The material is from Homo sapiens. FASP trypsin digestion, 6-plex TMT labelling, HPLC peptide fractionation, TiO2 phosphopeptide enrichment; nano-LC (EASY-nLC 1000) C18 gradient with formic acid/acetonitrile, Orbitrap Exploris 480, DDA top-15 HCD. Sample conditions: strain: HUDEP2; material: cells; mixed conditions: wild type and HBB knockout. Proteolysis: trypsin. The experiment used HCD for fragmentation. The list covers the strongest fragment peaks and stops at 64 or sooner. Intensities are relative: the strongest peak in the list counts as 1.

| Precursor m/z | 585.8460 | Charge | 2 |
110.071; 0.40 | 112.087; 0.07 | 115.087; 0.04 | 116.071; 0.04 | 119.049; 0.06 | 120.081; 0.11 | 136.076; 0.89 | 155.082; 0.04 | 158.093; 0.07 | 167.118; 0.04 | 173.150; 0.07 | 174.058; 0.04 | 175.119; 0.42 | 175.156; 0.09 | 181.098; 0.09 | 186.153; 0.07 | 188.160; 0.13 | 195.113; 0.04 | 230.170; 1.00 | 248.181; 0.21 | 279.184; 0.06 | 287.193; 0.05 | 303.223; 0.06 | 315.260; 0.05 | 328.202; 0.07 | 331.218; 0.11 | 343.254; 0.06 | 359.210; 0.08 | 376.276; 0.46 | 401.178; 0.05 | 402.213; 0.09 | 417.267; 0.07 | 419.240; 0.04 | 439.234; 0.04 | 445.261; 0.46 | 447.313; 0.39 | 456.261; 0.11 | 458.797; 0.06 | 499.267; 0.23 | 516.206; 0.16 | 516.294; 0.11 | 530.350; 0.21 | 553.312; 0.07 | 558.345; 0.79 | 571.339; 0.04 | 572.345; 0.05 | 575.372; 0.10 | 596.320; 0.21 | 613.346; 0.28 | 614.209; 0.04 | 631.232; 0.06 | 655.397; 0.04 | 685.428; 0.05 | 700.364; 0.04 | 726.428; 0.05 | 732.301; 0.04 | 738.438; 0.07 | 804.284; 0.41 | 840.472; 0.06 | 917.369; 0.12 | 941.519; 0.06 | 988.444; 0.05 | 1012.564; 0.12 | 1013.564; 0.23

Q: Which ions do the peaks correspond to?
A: {"112.087": "Imm-R-NH3", "120.081": "Imm-F", "158.093": "y1-NH3", "175.119": "y1", "230.170": "tag ion", "303.223": "a1", "331.218": "b1", "402.213": "y3-NH3", "417.267": "a2", "419.240": "y3", "439.234": "PPPF internal", "445.261": "b2", "499.267": "y4-NH3", "516.294": "y4", "530.350": "a3", "558.345": "b3", "596.320": "y5-NH3", "613.346": "y5", "655.397": "b4", "726.428": "y6", "840.472": "y7"}

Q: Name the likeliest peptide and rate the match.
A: [TMT6plex]-TNLPPPFR 99%